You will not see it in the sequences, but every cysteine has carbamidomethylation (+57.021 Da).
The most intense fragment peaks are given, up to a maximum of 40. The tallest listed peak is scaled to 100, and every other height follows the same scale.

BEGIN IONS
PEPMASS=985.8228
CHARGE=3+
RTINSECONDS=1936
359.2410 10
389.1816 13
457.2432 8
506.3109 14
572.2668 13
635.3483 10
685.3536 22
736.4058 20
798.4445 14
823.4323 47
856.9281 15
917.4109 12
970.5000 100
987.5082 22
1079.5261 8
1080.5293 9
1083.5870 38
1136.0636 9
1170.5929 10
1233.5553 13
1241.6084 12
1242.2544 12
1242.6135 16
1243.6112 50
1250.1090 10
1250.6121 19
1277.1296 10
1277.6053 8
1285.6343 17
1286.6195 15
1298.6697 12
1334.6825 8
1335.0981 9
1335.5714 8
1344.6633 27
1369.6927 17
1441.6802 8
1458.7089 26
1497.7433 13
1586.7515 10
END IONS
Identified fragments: 359.2410 [y3] | 457.2432 [b5] | 506.3109 [y4] | 572.2668 [b6] | 635.3483 [y5] | 685.3536 [b7] | 736.4058 [y6] | 798.4445 [b8] | 823.4323 [y7] | 856.9281 [b16²⁺] | 970.5000 [y8] | 1079.5261 [y18²⁺] | 1083.5870 [y9] | 1136.0636 [y19²⁺] | 1170.5929 [b11] | 1241.6084 [y21-NH3²⁺] | 1243.6112 [y10] | 1250.1090 [y21²⁺] | 1250.6121 [y21²⁺ 13C] | 1277.1296 [y22-NH3²⁺] | 1285.6343 [y22²⁺] | 1298.6697 [b12] | 1344.6633 [y11] | 1369.6927 [b13] | 1441.6802 [y12-NH3] | 1458.7089 [y12] | 1497.7433 [b14] | 1586.7515 [y13]
Peptide call: GTVQADILKEDQAQNTCIFSTEFALR
Assignment confidence: secure
Modifications: only the fixed ones
Elemental formula: C127H203N35O44S
Precursor mass error: +0.7 ppm
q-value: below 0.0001
Measured neutral mass: 2954.447 Da
Order not shown by the fragments: G1-Q4, K9-D11, A24-R26

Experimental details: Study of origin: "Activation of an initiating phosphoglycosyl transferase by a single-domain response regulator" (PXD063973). Organism(s): Myxococcus xanthus DK 1622. Experimental condition: strain: DK1622 background; material: cells. The digest was prepared with trypsin. Measured on Orbitrap Exploris 480 (HCD).